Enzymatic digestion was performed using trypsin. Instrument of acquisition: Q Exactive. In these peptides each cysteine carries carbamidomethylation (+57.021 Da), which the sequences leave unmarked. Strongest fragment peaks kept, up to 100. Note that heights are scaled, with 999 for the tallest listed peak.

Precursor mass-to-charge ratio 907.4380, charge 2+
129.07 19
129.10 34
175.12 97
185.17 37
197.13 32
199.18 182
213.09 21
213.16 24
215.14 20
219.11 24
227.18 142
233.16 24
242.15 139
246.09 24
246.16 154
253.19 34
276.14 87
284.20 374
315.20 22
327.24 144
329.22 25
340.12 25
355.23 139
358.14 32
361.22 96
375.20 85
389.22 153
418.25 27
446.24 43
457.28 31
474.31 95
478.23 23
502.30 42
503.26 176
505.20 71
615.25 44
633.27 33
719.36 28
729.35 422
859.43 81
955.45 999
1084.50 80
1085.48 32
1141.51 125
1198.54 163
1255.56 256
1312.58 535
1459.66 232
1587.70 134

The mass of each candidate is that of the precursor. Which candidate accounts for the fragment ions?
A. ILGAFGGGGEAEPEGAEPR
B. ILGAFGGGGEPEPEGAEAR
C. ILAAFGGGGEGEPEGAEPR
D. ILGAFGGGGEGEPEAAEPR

Option B.

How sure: very strong
Matched peaks:
175.12 → y1
246.16 → y2
375.20 → y3
446.24 → y4
503.26 → y5
729.35 → y7
955.45 → y9
478.23 → y9²⁺
1141.51 → y11
1198.54 → y12
1255.56 → y13
1312.58 → y14
1459.66 → y15
1587.70 → y17
227.18 → b2
284.20 → b3
355.23 → b4
502.30 → b5
859.43 → b10
199.18 → a2
327.24 → a4
474.31 → a5
129.07 → int(GA)
219.11 → int(AF)
242.15 → int(LGA)
276.14 → int(GAF)
389.22 → int(LGAF)